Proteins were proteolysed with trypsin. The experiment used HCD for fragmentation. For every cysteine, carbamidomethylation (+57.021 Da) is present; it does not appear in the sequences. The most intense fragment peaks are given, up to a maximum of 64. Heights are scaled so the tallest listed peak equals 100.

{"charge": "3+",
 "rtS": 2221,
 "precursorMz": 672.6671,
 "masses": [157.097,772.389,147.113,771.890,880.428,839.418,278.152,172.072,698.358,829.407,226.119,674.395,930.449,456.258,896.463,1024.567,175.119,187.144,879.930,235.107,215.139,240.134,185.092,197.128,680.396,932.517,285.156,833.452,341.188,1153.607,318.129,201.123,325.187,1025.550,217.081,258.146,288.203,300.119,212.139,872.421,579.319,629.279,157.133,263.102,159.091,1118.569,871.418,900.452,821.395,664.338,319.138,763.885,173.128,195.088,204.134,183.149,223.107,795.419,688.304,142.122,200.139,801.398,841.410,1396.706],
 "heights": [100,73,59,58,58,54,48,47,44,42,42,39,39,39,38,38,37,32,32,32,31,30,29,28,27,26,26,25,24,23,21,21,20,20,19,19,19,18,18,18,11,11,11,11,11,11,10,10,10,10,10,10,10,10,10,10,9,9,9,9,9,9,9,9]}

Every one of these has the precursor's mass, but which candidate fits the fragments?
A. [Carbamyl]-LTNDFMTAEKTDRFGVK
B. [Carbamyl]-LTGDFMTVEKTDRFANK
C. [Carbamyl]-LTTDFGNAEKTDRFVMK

Answer: C ([Carbamyl]-LTTDFGNAEKTDRFVMK). Count the b and y ions that match: 5 for A, 6 for B and 14 for C.

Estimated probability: 99%
Fragment matches:
- 147.113: y(1)
- 157.097: b(1)
- 240.134: b(2)-H2O
- 258.146: b(2)
- 278.152: y(2)
- 300.119: internal TTD-H2O
- 318.129: internal TTD
- 319.138: internal FGN
- 680.396: y(5)
- 698.358: y(12) 2+
- 771.890: y(13) 2+
- 772.389: y(13) 2+ M+1
- 795.419: y(6)
- 829.407: y(14) 2+
- 871.418: y(15)-NH3 2+
- 879.930: y(15) 2+
- 880.428: y(15) 2+ M+1
- 896.463: y(7)
- 930.449: y(16) 2+
- 1024.567: y(8)
- 1153.607: y(9)